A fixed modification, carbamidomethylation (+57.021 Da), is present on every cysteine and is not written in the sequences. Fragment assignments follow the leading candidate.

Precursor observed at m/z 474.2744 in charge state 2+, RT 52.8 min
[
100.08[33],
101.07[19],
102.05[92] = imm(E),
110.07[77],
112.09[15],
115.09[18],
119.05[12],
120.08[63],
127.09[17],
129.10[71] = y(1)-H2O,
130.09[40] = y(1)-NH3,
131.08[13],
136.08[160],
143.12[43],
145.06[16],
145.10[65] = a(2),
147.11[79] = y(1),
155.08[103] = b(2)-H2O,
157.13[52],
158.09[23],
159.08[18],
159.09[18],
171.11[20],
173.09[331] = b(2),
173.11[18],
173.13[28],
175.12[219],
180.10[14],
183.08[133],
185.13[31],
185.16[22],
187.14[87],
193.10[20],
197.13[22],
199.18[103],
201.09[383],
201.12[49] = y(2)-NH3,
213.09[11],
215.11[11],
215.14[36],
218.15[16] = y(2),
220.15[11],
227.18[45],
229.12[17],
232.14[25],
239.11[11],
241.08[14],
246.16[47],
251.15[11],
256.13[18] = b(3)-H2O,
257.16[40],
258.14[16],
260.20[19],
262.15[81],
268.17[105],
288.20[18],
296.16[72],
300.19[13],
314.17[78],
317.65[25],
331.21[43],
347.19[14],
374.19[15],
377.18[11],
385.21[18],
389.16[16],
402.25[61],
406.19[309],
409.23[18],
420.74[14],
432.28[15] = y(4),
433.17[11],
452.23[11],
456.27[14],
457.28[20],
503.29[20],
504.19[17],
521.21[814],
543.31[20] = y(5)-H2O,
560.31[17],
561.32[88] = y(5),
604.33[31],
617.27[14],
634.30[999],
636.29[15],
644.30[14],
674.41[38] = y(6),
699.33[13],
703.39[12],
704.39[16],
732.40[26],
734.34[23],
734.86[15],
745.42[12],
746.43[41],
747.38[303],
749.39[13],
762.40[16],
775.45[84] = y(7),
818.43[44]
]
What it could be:
- ATTIETLAK [probable]
Precursor error: +0.8 ppm
Matched intensity: 17%
Order taken from the database: A1-T2, T6-L7
Another precursor seems to contribute: EAILDCAR/2 at m/z 474.23, with 175.12 = y(1), 201.09 = b(2), 246.16 = y(2), 314.17 = b(3), 406.19 = y(3), 521.21 = y(4), 634.30 = y(5), 747.38 = y(6)

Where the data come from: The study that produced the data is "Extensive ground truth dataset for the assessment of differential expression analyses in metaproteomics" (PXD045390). Digestion was done with trypsin. Instrument = Orbitrap Exploris 480; fragmentation = HCD.